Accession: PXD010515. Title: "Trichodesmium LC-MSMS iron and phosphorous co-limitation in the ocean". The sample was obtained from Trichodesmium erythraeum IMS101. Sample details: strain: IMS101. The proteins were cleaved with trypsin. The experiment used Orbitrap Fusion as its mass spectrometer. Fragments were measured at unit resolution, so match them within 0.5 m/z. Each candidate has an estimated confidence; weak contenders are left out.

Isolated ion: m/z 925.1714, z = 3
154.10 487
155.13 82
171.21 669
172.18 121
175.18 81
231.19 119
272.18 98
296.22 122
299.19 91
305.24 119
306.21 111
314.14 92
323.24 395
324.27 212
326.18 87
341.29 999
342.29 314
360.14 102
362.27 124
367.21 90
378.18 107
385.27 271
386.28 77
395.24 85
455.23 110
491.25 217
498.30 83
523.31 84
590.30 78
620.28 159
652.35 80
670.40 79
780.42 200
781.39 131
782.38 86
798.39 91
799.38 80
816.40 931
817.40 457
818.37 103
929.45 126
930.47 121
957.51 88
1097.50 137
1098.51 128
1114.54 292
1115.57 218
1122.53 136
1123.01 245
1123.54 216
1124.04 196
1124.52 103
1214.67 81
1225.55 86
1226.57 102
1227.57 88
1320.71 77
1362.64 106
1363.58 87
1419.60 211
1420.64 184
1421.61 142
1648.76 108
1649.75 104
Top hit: FTELVTKPLIAFGELGQIPVEESQK, fairly confident, 90%
PTMs: none; Theoretical neutral mass: 2772.4949 Da; Precursor mass error: -0.9 ppm; Share of listed intensity explained: 28%; Cleavages seen: 7 of 24; Protein: Transposase (Tery_3743, Q10Y78); Location: 237-261; Organism: Trichodesmium erythraeum; Measured neutral mass: 2772.492 Da
Peaks accounted for:
231.19: b2-18
360.14: b3-18 or y6(2+)
362.27: y3
378.18: b3
491.25: y4 or b4
590.30: b5
620.28: y5
798.39: y7-18
816.40: y7
817.40: y7 iso1
929.45: y8
1097.50: y10-17
1114.54: y10
1115.57: y10 iso1